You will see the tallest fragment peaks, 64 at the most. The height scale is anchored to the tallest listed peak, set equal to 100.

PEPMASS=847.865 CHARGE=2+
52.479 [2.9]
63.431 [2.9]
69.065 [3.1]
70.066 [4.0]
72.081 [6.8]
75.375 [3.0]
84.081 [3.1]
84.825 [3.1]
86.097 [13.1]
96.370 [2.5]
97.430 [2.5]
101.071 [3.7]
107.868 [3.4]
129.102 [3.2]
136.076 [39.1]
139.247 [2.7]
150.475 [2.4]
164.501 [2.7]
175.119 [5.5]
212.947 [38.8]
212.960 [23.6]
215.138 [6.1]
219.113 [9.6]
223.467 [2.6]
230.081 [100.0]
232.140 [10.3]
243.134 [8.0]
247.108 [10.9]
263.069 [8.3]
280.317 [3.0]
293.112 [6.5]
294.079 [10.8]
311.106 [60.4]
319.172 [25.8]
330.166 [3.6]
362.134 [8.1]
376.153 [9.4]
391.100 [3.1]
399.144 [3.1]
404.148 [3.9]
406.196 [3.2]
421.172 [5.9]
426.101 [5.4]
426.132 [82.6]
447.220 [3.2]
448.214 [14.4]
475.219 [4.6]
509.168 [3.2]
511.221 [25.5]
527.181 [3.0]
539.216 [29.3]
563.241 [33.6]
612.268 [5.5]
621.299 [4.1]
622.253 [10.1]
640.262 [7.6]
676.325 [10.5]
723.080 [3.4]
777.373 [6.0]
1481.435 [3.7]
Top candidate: YM(ox)DLTYDTIDESGR [confident, 99%]
Modifications: oxidation on M2
Monoisotopic mass: 1693.7141 Da
Cleavages seen: 11 of 13
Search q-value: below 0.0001
Organism: Cryptococcus neoformans
Neutral mass: 1693.715 Da
Peak identities: y1 at 175.119, y2 at 232.140, y3 at 319.172, y4 at 448.214, y5 at 563.241, y6 at 676.325, y7 at 777.373, b2 at 311.106, b3 at 426.132, b4 at 539.216, b5 at 640.262, b2-CH4SO at 247.108, b3-CH4SO at 362.134, b4-CH4SO at 475.219, b5-H2O at 622.253, a4 at 511.221, a5 at 612.268, int. LT at 215.138, int. M(ox)D at 263.069, int. DLT at 330.166, int. M(ox)DL at 376.153, imm L/I at 86.097, imm Y at 136.076

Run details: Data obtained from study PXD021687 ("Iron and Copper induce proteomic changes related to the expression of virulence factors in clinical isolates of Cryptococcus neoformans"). Biological source: Cryptococcus neoformans VNI. Proteins were proteolysed with trypsin. What were the spectra measured on? Q Exactive HF.